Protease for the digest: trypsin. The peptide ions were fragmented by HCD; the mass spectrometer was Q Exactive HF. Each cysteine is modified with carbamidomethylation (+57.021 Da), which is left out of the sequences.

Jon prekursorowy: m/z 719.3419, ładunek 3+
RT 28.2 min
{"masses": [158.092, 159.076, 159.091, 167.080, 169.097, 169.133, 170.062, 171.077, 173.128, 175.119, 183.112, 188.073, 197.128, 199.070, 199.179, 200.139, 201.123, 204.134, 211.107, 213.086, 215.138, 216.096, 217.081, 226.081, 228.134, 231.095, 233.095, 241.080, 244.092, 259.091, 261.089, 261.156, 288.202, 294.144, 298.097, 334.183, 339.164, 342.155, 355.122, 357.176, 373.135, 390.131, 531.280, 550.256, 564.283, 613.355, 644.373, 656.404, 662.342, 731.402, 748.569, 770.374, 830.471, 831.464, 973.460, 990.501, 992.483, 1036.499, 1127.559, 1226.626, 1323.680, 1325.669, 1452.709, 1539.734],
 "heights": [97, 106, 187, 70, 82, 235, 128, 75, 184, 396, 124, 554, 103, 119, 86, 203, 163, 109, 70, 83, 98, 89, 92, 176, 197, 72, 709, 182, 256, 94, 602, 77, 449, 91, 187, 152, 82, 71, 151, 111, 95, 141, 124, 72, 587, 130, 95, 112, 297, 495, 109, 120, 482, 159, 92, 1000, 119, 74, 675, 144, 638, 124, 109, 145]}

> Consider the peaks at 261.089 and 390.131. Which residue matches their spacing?
The residue matching the gap of 129.042 is glutamate (E), residue mass 129.043.

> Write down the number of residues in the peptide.
Length: 18 residues.

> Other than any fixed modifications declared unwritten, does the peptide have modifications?
Modifications to report: none.

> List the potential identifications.
MEENLSEPVHCVSLNEIR (confidence 99%)

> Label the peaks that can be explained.
158.092 [y1-NH3], 169.133 [PV-CO internal], 173.128 [LS-CO internal], 175.119 [y1], 183.112 [LS-H2O internal], 197.128 [PV internal], 199.070 [SE-H2O internal], 200.139 [NL-CO internal], 201.123 [LS internal], 216.096 [EN-CO internal], 217.081 [SE internal], 226.081 [EN-H2O internal], 228.134 [NL internal], 231.095 [EE-CO internal], 233.095 [a2], 241.080 [EE-H2O internal], 244.092 [EN internal], 259.091 [EE internal], 261.089 [b2], 288.202 [y2], 298.097 [HC internal], 334.183 [PVH internal], 339.164 [ENL-H2O internal], 355.122 [EEN-H2O internal], 357.176 [ENL internal], 373.135 [EEN internal], 390.131 [b3], 564.283 [y9^2+], 644.373 [y5], 662.342 [y11^2+], 731.402 [y6], 770.374 [y13^2+], 830.471 [y7], 990.501 [y8], 1127.559 [y9], 1226.626 [y10], 1323.680 [y11], 1452.709 [y12]

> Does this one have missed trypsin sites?
No, none.